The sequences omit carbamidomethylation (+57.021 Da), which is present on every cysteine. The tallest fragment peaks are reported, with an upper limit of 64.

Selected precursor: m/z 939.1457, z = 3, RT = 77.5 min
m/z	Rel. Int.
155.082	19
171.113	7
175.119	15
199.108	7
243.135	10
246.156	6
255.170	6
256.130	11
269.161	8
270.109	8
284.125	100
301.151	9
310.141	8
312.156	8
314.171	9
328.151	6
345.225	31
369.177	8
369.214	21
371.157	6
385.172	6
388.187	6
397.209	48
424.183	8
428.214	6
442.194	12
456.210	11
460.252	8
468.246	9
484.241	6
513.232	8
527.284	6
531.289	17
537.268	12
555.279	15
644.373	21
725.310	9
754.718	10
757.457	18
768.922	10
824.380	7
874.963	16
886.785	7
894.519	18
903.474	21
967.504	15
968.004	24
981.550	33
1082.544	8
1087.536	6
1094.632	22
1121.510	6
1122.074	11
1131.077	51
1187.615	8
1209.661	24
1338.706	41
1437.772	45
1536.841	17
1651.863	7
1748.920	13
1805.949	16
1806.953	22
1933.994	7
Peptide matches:
1) ASPGELPTEGAGPDVVEDISHLLADVAR: 99%
Molecular formula: C121H195N33O44; Monoisotopic mass: 2814.4036 Da; Error: +4.2 ppm; Matched intensity: 88%; Taxon: Homo sapiens
Fragment ions: 175.12 [y1 +R]; 246.16 [y2 +A]; 345.23 [y3 +V]; 460.25 [y4 +D]; 531.29 [y5 +A]; 644.37 [y6 +L]; 757.46 [y7 +L]; 894.52 [y8 +H]; 981.55 [y9 +S]; 1094.63 [y10 +I]; 1209.66 [y11 +D]; 1338.71 [y12 +E]; 1437.77 [y13 +V]; 1536.84 [y14 +V]; 768.92 [y14++]; 1651.86 [y15 +D]; 1748.92 [y16 +P]; 874.96 [y16++]; 1805.95 [y17 +G]; 903.47 [y17++]; 1933.99 [y19 +GA]; 967.50 [y19++]; 1082.54 [y21++ +TE]; 1131.08 [y22++ +P]; 1187.62 [y23++ +L]; 256.13 [b3 +ASP]; 442.19 [b5 +GE]; 555.28 [b6 +L]; 1122.07 [y22-H2O++]; 424.18 [b5-H2O]; 537.27 [b6-H2O]; 527.28 [a6]; 155.08 [int(PG)]; 171.11 [int(VA)]; 199.11 [int(PT)]; 243.14 [int(EL)]; 270.11 [int(GPD)]; 284.13 [int(PGE)]; 310.14 [int(PTE-H2O)]; 312.16 [int(PDV)]; 314.17 [int(DVV)]; 328.15 [int(PTE)]; 369.18 [int(GPDV)]; 371.16 [int(SPGE)]; 385.17 [int(PTEG)]; 397.21 [int(PGEL)]; 456.21 [int(PTEGA)]; 513.23 [int(PTEGAG)]; 968.00 [y19++ M+1]; 1806.95 [y17 M+1]

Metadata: Species: Homo sapiens. Conditions of this sample: clinical group: histologically normal; time: adult; material: natural killer cells; extract: basic reversed-phase peptide fractionation; method: basic reversed-phase fractionation, LTQ Orbitrap Elite; fraction: 07. Dissociation method: HCD.